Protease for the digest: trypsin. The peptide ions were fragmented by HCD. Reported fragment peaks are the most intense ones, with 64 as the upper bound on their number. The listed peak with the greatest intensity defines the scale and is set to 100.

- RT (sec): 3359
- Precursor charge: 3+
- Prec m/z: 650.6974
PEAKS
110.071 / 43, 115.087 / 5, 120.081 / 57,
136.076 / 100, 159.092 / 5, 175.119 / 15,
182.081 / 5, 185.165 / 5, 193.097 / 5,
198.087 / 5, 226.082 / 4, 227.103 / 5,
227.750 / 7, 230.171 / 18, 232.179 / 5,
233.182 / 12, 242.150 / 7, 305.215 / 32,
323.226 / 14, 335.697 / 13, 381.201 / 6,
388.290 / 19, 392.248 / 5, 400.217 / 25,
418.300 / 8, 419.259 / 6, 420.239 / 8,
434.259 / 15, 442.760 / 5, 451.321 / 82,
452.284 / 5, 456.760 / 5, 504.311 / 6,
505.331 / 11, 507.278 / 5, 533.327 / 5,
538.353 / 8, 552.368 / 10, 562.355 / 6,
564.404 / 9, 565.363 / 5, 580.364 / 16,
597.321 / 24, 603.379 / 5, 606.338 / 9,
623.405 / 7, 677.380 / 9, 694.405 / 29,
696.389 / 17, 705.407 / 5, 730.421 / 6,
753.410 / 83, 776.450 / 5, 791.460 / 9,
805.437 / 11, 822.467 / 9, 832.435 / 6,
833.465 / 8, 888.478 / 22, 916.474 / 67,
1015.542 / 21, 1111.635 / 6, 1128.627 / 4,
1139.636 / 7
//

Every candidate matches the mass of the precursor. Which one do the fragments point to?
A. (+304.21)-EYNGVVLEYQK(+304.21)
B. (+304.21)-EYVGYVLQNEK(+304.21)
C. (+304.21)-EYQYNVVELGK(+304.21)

(+304.21)-EYVGYVLQNEK(+304.21), choice B.

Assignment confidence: very high, 99%
Explained peaks:
  451.321 y1+
  580.364 y2+
  694.405 y3+
  822.467 y4+
  434.259 b1+
  597.321 b2+
  696.389 b3+
  753.410 b4+
  916.474 b5+
  1015.542 b6+
  1128.627 b7+
  562.355 y2-H2O+
  805.437 y4-NH3+
  888.478 a5+
  242.150 LQ internal
  136.076 immonium Y
  305.215 tag ion